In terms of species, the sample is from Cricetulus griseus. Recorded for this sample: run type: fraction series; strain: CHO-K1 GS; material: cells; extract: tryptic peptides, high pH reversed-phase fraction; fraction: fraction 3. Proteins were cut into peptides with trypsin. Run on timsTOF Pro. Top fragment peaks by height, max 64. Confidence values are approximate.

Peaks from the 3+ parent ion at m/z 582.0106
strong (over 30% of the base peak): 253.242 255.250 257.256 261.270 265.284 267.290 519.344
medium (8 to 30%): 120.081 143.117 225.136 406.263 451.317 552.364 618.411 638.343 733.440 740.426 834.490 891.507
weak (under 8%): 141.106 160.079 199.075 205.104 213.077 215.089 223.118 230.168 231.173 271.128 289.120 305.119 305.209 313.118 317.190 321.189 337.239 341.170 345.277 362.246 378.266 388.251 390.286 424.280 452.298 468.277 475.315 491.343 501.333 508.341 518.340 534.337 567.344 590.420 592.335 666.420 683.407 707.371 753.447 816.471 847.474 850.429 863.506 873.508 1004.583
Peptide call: (tmtpro)-TIVDTGIGMTK(tmtpro), 0.50 or (tmtpro)-TLVDTGIGMTK(tmtpro), 0.50
Peak identities, assuming the first: 519.344 [b(2)] | 733.440 [b(4)] | 891.507 [b(6)] | 406.263 [b(1)] | 618.411 [b(3)] | 740.426 [y(4)] | 552.364 [y(2)] | 451.317 [y(1)] | 834.490 [b(5)] | 590.420 [a(3)] | 491.343 [a(2)] | 863.506 [a(6)] | 683.407 [y(3)] | 501.333 [b(2)-H2O] | 816.471 [b(5)-H2O] | 1004.583 [b(7)] | 378.266 [a(1)] | 873.508 [b(6)-H2O]